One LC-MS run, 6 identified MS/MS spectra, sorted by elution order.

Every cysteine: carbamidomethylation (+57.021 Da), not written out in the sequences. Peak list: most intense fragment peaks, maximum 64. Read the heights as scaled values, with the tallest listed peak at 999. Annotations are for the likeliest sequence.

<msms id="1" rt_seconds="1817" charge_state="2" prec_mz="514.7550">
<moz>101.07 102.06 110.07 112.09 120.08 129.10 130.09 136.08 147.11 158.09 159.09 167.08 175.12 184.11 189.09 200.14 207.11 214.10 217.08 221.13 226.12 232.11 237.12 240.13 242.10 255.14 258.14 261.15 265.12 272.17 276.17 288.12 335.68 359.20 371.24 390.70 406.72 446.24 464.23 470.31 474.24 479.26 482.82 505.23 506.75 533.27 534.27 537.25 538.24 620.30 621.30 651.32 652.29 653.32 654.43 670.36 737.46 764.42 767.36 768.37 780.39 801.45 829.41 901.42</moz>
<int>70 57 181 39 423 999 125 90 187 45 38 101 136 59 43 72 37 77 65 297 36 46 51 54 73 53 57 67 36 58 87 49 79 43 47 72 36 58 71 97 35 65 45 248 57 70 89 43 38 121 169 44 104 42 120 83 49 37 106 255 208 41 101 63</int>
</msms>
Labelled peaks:
| m/z | ion |
|---|---|
| 147.11 | y1 |
| 652.29 | y5 |
| 780.39 | y6 |
| 390.70 | y6^2 |
| 464.23 | y7^2 |
| 129.10 | y1-H2O |
| 130.09 | y1-NH3 |
| 258.14 | y2-NH3 |
| 221.13 | a2 |
| 101.07 | Q immonium |
| 120.08 | F immonium |
Top candidate: TFKDDFQK (0.99)
Bond coverage: 4 of 7

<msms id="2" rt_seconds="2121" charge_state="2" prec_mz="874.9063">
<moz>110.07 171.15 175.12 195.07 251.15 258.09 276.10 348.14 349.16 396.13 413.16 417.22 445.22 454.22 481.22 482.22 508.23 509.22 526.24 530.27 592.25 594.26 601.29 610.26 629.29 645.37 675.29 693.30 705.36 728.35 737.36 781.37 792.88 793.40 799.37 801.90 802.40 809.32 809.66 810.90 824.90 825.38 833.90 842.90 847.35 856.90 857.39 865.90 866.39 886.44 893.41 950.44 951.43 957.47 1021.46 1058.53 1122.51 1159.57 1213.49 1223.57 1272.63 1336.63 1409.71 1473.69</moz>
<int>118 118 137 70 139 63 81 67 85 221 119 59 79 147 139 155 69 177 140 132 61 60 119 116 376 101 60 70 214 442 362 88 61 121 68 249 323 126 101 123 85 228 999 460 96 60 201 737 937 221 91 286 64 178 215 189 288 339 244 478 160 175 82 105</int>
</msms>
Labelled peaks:
| m/z | ion |
|---|---|
| 175.12 | y1 |
| 594.26 | y5 |
| 893.41 | y8 |
| 950.44 | y9 |
| 1021.46 | y10 |
| 1122.51 | y11 |
| 1223.57 | y12 |
| 1336.63 | y13 |
| 1473.69 | y14 |
| 737.36 | y14^2 |
| 276.10 | b2 |
| 413.16 | b3 |
| 526.24 | b4 |
| 799.37 | b7 |
| 530.27 | y5-CH4SO |
| 886.44 | y9-CH4SO |
| 957.47 | y10-CH4SO |
| 1159.57 | y12-CH4SO |
| 1409.71 | y14-CH4SO |
| 705.36 | y14-CH4SO^2 |
| 258.09 | b2-H2O |
| 349.16 | b3-CH4SO |
| 396.13 | b3-NH3 |
| 508.23 | b4-H2O |
| 509.22 | b4-NH3 |
| 610.26 | b5-NH3 |
| 781.37 | b7-H2O |
| 842.90 | precursor-CH4SO^2 |
| 865.90 | precursor-H2O^2 |
| 866.39 | precursor-NH3^2 |
| 251.15 | HL internal |
| 110.07 | H immonium |
Top candidate: QM(+15.99)HLTTAGGELANSM(+15.99)R (0.99)
Bond coverage: 9 of 15

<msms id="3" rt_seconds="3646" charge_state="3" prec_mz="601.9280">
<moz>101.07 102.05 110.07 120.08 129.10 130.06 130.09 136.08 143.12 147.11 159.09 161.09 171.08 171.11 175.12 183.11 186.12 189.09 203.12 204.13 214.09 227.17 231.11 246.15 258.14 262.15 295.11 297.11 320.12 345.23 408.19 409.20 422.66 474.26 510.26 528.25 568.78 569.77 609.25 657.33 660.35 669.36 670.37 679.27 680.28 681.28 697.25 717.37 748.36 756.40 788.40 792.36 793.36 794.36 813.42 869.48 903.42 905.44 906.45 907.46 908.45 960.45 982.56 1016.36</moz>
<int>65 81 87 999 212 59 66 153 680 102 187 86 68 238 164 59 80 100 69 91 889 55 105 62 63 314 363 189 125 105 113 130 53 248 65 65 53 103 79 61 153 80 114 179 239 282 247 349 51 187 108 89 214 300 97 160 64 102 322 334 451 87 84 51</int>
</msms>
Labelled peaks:
| m/z | ion |
|---|---|
| 175.12 | y1 |
| 246.15 | y2 |
| 345.23 | y3 |
| 474.26 | y4 |
| 660.35 | y5 |
| 717.37 | y6 |
| 788.40 | y7 |
| 903.42 | y8 |
| 960.45 | y9 |
| 697.25 | b7 |
| 422.66 | b8^2 |
| 1016.36 | b10 |
| 320.12 | FGD internal |
| 102.05 | E immonium |
| 110.07 | H immonium |
| 120.08 | F immonium |
| 159.09 | W immonium |
Top candidate: NGHGDSEFGDAGWEVAR (0.99)
Bond coverage: 10 of 16

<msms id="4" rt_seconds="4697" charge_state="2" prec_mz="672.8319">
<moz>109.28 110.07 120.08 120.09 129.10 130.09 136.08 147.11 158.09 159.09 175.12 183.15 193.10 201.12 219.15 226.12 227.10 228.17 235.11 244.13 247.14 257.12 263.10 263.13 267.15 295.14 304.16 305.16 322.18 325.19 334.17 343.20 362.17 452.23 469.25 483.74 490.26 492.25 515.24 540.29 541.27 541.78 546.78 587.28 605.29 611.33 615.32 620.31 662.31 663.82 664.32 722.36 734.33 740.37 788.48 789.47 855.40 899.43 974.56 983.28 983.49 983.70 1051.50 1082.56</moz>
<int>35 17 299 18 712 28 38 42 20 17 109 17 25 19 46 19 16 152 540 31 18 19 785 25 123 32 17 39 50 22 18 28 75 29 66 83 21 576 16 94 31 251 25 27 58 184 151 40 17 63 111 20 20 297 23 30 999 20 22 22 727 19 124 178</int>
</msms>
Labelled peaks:
| m/z | ion |
|---|---|
| 175.12 | y1 |
| 322.18 | y2 |
| 469.25 | y3 |
| 540.29 | y4 |
| 611.33 | y5 |
| 740.37 | y6 |
| 855.40 | y7 |
| 983.49 | y8 |
| 492.25 | y8^2 |
| 1082.56 | y9 |
| 541.78 | y9^2 |
| 615.32 | y10^2 |
| 263.10 | b2 |
| 362.17 | b3 |
| 490.26 | b4 |
| 605.29 | b5 |
| 734.33 | b6 |
| 158.09 | y1-NH3 |
| 305.16 | y2-NH3 |
| 452.23 | y3-NH3 |
| 722.36 | y6-H2O |
| 483.74 | y8-NH3^2 |
| 587.28 | b5-H2O |
| 235.11 | a2 |
| 334.17 | a3 |
| 663.82 | precursor-H2O^2 |
| 664.32 | precursor-NH3^2 |
| 219.15 | FV-CO internal |
| 228.17 | VK internal |
| 244.13 | KD internal |
| 247.14 | FV internal |
| 267.15 | FF-CO internal |
| 295.14 | FF internal |
| 343.20 | VKD internal |
| 120.08 | F immonium |
Top candidate: DFVKDEAAFFR (0.99)
Bond coverage: 10 of 10

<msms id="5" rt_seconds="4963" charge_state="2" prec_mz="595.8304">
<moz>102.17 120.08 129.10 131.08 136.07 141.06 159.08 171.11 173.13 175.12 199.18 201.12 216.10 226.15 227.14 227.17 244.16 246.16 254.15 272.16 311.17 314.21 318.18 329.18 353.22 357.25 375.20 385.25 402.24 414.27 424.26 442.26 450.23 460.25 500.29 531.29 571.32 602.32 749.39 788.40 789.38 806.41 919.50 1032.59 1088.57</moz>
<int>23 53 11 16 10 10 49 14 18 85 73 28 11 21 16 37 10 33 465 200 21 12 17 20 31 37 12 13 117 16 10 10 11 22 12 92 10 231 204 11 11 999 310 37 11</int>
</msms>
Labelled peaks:
| m/z | ion |
|---|---|
| 175.12 | y1 |
| 246.16 | y2 |
| 402.24 | y4 |
| 531.29 | y5 |
| 602.32 | y6 |
| 749.39 | y7 |
| 375.20 | y7^2 |
| 806.41 | y8 |
| 919.50 | y9 |
| 460.25 | y9^2 |
| 1032.59 | y10 |
| 159.08 | b2 |
| 272.16 | b3 |
| 385.25 | b4 |
| 442.26 | b5 |
| 788.40 | y8-H2O |
| 789.38 | y8-NH3 |
| 141.06 | b2-H2O |
| 254.15 | b3-H2O |
| 424.26 | b5-H2O |
| 571.32 | b6-H2O |
| 131.08 | a2 |
| 244.16 | a3 |
| 357.25 | a4 |
| 414.27 | a5 |
| 171.11 | LG internal |
| 173.13 | SL-CO internal |
| 199.18 | LL-CO internal |
| 201.12 | SL internal |
| 227.17 | LL internal |
| 314.21 | SLL internal |
| 318.18 | LGF internal |
| 120.08 | F immonium |
Top candidate: ASLLGFAEGVAR (0.99)
Bond coverage: 9 of 11

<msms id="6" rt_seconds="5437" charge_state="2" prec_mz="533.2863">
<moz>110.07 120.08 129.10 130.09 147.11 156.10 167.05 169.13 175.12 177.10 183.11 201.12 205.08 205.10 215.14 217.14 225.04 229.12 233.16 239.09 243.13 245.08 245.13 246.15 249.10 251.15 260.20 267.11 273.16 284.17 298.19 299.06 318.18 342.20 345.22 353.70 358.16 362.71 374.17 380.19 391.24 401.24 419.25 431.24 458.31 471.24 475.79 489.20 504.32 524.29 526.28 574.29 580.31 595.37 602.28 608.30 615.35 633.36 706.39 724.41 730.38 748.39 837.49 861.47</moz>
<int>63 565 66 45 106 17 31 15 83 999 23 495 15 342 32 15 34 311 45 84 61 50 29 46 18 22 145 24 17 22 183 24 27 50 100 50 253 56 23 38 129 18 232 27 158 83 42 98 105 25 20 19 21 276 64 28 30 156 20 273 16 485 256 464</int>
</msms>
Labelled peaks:
| m/z | ion |
|---|---|
| 147.11 | y1 |
| 260.20 | y2 |
| 391.24 | y3 |
| 504.32 | y4 |
| 633.36 | y5 |
| 748.39 | y6 |
| 861.47 | y7 |
| 431.24 | y7^2 |
| 205.10 | b2 |
| 318.18 | b3 |
| 129.10 | y1-H2O |
| 130.09 | y1-NH3 |
| 615.35 | y5-H2O |
| 730.38 | y6-H2O |
| 177.10 | a2 |
| 201.12 | LD-CO internal |
| 215.14 | EL-CO internal |
| 217.14 | LM-CO internal |
| 229.12 | LD internal |
| 243.13 | EL internal |
| 245.08 | DE internal |
| 245.13 | LM internal |
| 358.16 | LDE internal |
| 374.17 | ELM internal |
| 471.24 | LDEL internal |
| 489.20 | DELM internal |
| 120.08 | F immonium |
Top candidate: GFLDELMLK (0.99)
Bond coverage: 7 of 8

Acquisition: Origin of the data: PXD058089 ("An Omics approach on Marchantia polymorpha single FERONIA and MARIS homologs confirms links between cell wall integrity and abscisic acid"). In terms of species, the sample is from Marchantia polymorpha. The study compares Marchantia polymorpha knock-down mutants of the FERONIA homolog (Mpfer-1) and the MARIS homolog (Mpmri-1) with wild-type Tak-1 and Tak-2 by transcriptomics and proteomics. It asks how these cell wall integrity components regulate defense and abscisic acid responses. Sample conditions: run type: fraction series; material: thallus with rhizoids; pooled conditions: Tak-1, Tak-2, Mpfer-1, Mpmri-1; extract: strong cation exchange fractionation; fraction: SCX fraction 8. The enzyme used for digestion was trypsin. Setup: Q Exactive Plus, HCD.